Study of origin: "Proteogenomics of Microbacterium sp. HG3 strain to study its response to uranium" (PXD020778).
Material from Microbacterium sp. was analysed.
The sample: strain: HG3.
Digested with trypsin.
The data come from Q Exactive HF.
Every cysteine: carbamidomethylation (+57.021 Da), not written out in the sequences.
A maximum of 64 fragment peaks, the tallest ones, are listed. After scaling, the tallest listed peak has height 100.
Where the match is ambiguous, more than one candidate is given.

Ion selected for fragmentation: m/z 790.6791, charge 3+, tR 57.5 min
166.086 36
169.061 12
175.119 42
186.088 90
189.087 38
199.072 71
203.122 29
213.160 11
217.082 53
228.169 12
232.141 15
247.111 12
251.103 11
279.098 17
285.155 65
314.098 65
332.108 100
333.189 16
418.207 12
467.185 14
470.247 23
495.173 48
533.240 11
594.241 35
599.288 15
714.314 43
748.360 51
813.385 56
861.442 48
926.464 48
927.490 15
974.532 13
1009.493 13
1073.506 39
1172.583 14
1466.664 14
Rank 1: DTDYVVM[+15.9949]NDEVM[+15.9949]IVDEHTGR
Confidence: secure
Modified residues: oxidation on M7 and oxidation on M12; Theoretical neutral mass: 2369.0151 Da; Mass error: +0.1 ppm; Share of listed intensity explained: 64%; Backbone bonds with an ion: 14 of 19; Observed mass: 2369.015 Da; Stretches of unproven order: D1-T2, V6-E10
Assigned peaks: b3 (332.108), b2-H2O (199.072), b3-H2O (314.098), y7 (813.385), b2 (217.082), y8 (926.464), b4 (495.173), y6 (714.314), y1 (175.119), y9 (1073.506), a2 (189.087), b5 (594.241), y4 (470.247), int DY (279.098), y3 (333.189), y5 (599.288), y2 (232.141), y10 (1172.583), int VM[+15.9949] (247.111), int IV (213.160), int DY-CO (251.103)